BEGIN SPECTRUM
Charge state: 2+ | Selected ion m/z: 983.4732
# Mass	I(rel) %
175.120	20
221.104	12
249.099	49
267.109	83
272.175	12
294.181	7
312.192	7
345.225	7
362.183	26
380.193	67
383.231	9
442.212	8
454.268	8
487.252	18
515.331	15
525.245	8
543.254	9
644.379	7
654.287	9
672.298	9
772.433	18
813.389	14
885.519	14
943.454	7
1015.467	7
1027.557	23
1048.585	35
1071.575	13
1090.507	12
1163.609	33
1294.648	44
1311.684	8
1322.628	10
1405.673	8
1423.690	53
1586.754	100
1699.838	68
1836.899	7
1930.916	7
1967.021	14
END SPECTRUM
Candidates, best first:
1) EHLYEMDYLQEGIGLR (confidence 0.99)
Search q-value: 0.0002
Source protein: Protein translocase subunit SecA (secA, A0ABY3Z7G9)
Measured neutral mass: 1964.932 Da
Stretches of unproven order: G12-I13, G14-L15
Fragment ions: 1586.754 = y_13 | 267.109 = b_2 | 1699.838 = y_14 | 380.193 = b_3 | 1423.690 = y_12 | 249.099 = b_2-H2O | 1294.648 = y_11 | 1048.585 = y_9 | 1163.609 = y_10 | 362.183 = b_3-H2O | 175.120 = y_1 | 772.433 = y_7 | 515.331 = y_5 | 885.519 = y_8 | 672.298 = b_5 | 543.254 = b_4 | 654.287 = b_5-H2O | 525.245 = b_4-H2O | 1405.673 = y_12-H2O | 345.225 = y_3 | 644.379 = y_6 | 1836.899 = y_15

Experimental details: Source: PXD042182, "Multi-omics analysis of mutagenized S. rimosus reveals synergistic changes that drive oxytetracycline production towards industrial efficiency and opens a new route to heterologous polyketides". Organism of origin: Streptomyces rimosus subsp. rimosus. The sample: material: cells. Protein digestion was performed with trypsin. Mass spectrometer used: Q Exactive HF. The software merged each recognised isotope cluster into one peak at charge 1.